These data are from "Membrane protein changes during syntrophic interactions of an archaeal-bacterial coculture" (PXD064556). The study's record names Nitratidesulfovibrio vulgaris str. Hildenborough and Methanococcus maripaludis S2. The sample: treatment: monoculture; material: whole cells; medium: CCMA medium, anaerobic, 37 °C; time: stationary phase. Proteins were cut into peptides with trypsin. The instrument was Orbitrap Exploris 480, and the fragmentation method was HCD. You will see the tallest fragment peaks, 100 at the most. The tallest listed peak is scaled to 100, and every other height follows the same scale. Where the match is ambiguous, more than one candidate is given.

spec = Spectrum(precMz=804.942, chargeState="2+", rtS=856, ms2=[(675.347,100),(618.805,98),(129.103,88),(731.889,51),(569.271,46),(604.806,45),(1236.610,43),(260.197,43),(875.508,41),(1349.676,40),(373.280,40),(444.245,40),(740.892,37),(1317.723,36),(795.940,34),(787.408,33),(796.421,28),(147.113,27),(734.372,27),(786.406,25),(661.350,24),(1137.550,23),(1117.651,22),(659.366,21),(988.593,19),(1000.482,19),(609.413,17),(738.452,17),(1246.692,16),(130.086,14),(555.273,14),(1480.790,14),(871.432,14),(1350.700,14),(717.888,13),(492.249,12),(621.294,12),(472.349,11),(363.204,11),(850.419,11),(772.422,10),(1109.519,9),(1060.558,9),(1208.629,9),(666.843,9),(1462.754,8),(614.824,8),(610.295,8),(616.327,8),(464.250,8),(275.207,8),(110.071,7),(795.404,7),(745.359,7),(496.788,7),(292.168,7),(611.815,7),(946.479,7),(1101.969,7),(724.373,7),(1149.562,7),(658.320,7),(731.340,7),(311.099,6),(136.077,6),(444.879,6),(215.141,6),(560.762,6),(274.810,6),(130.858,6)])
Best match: KYAEEIHEHVIIK
Match probability: 0.99
Runners-up: none close
Modifications: none
Monoisotopic mass: 1607.8671 Da
Observed mass: 1607.869 Da
Residues whose order the peaks leave open: none
Annotated peaks: {"y1": 147.113, "y2": 260.197, "y3": 373.280, "y4": 472.349, "y5": 609.413, "y6": 738.452, "y7": 875.508, "y8": 988.593, "y9": 1117.651, "y10": 1246.692, "y11": 1317.723, "y11++": 659.366, "y12": 1480.790, "y12++": 740.892, "b2": 292.168, "b3": 363.204, "b4": 492.249, "b5": 621.294, "b6": 734.372, "b7": 871.432, "b8": 1000.482, "b9": 1137.550, "b9++": 569.271, "b10": 1236.610, "b10++": 618.805, "b11": 1349.676, "b11++": 675.347, "b12": 1462.754, "b12++": 731.889, "y1-H2O": 129.103, "y1-NH3": 130.086, "b9-NH3++": 560.762, "b10-NH3++": 610.295, "b11-NH3++": 666.843, "a4": 464.250, "precursor-H2O++": 795.940, "precursor-NH3++": 796.421, "imm. H": 110.071, "imm. Y": 136.077}